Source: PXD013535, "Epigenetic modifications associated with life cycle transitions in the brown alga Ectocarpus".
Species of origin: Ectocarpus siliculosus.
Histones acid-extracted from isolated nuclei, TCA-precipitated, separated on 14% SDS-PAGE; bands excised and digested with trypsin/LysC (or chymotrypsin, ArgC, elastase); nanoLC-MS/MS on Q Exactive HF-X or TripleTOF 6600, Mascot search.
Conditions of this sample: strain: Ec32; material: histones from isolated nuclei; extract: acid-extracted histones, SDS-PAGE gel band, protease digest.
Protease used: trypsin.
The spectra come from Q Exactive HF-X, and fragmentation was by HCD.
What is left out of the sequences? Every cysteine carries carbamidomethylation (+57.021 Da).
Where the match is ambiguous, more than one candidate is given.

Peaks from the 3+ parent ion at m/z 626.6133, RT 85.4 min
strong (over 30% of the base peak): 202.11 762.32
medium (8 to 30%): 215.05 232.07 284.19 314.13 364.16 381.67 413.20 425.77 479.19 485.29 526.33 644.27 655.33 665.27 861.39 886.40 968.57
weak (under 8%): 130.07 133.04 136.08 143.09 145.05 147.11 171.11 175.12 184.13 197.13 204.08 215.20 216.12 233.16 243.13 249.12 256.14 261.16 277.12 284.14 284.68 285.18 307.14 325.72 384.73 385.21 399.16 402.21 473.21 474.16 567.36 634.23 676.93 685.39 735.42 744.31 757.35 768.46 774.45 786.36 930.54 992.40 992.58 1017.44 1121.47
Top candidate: ACPTDVLEMVPWDGCK [99%]
Mods: only the fixed ones; Chemical formula: C80H124N20O26S3; Calculated mass: 1876.8158 Da; Matched intensity: 55%; Protein: Photosystem I iron-sulfur center (psaC, D1J7C7); Protein's organism: Ectocarpus siliculosus; Observed mass: 1876.818 Da; Order taken from the database: A1-C2, P3-V6
Peak labels: 147.11: y1+; 307.14: y2+; 364.16: y3+; 479.19: y4+; 665.27: y5+; 762.32: y6+; 381.67: y6++; 861.39: y7+; 1121.47: y9+; 232.07: b2+; 644.27: b6+; 757.35: b7+; 886.40: b8+; 1017.44: b9+; 744.31: y6-H2O+; 197.13: VP internal; 243.13: LE internal; 256.14: PW-CO internal; 284.14: PW internal; 314.13: PTD internal; 399.16: PWD internal; 413.20: PTDV internal; 474.16: CPTD internal; 655.33: PTDVLE internal; 133.04: immonium C(cam)